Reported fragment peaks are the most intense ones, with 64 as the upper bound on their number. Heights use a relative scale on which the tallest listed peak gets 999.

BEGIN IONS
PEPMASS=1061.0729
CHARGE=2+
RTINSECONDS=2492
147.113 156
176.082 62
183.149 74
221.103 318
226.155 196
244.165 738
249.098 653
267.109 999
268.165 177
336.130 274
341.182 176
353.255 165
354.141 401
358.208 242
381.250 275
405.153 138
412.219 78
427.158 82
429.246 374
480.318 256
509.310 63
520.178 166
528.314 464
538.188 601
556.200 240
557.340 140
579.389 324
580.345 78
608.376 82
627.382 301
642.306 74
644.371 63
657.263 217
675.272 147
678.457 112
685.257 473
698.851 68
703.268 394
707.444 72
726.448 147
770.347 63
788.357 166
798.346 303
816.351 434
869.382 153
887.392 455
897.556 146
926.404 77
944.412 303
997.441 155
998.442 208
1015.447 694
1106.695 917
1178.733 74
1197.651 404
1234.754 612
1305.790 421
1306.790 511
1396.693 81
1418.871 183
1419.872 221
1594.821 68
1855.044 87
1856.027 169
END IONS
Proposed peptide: EHSSDFLAGAPLGIVVVANPK [99%]
PTMs: none | Backbone bonds with an ion: 15 of 20 | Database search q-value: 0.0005 | Protein: Nitroreductase (Cthe_0579, A3DCY6) | Observed mass: 2120.131 Da | Stretches of unproven order: E1-H2, S4-D5, P11-I14
Identified fragments: 147.113 is y1 | 226.155 is y2-18 | 244.165 is y2 | 249.098 is b2-18 | 267.109 is b2 | 268.165 is PLG internal | 336.130 is b3-18 | 341.182 is y3-17 | 354.141 is b3 | 358.208 is y3 | 381.250 is PLGI internal | 412.219 is y4-17 | 427.158 is HSSD internal | 429.246 is y4 | 480.318 is PLGIV internal | 528.314 is y5 | 538.188 is b5-18 | 556.200 is b5 | 579.389 is PLGIVV internal | 627.382 is y6 | 675.272 is a6 | 685.257 is b6-18 | 703.268 is b6 | 726.448 is y7 | 788.357 is a7 | 798.346 is b7-18 | 816.351 is b7 | 869.382 is b8-18 | 887.392 is b8 | 926.404 is b9-18 | 944.412 is b9 | 997.441 is b10-18 | 1015.447 is b10 | 1106.695 is y11 | 1234.754 is y13 | 1305.790 is y14 | 1306.790 is y14 isotope | 1418.871 is y15 | 1419.872 is y15 isotope | 1855.044 is y19

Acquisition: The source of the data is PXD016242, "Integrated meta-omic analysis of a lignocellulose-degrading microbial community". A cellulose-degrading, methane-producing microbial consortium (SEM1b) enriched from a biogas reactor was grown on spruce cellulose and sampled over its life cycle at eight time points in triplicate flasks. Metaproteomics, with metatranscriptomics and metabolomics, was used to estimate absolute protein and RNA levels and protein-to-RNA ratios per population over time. Sample conditions: organism: SEM1b microbial consortium (Ruminiclostridium thermocellum, Coprothermobacter proteolyticus, Methanothermobacter thermautotrophicus and others); material: cells from culture; medium: spruce cellulose medium; time: 13 h. Protein cleavage by trypsin. The fragmentation method was HCD, and the measurements were made on Q Exactive.